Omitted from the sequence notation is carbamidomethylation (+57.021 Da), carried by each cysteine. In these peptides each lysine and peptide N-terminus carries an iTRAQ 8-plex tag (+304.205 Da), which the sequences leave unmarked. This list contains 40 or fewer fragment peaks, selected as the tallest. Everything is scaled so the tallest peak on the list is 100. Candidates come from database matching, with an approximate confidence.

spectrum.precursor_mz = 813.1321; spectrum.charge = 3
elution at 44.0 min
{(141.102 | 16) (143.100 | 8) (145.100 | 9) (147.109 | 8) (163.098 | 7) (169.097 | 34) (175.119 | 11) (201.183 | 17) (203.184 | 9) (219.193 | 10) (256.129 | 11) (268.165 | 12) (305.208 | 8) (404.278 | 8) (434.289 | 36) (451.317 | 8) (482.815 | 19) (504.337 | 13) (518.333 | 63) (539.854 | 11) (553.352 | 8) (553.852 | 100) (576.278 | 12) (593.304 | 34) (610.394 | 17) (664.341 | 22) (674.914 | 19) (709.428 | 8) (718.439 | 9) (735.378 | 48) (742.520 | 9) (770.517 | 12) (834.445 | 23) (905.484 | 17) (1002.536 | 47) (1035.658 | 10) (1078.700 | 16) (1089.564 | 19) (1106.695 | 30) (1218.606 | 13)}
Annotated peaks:
ion	m/z
y1+	175.119
y5+	593.304
y6+	664.341
y7+	735.378
y8+	834.445
y9+	905.484
y10+	1002.536
y11+	1089.564
y12+	1218.606
b1+	404.278
b4+	770.517
b5++	434.289
b6++	482.815
b7+	1035.658
b7++	518.333
b8+	1106.695
b8++	553.852
b9++	610.394
b10++	674.914
y5-NH3+	576.278
b11-H2O++	709.428
a4+	742.520
a8+	1078.700
internal PA-CO	141.102
internal PA	169.097
internal SPA	256.129
internal PAV	268.165
Proposed peptide: VRPLPPAAIESPAVAAPAYSR
Match probability: 0.99
Modified residues: only the fixed ones
Molecular formula: C104[13C]7H181N30[15N]O30
Error: -2.1 ppm
Intensity explained: 84%
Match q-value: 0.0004
Protein's organism: Homo sapiens
Termini: one end was not made by the enzyme

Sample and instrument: The origin of the sample is Homo sapiens. The digestion used trypsin. Note that the instrument was Q Exactive.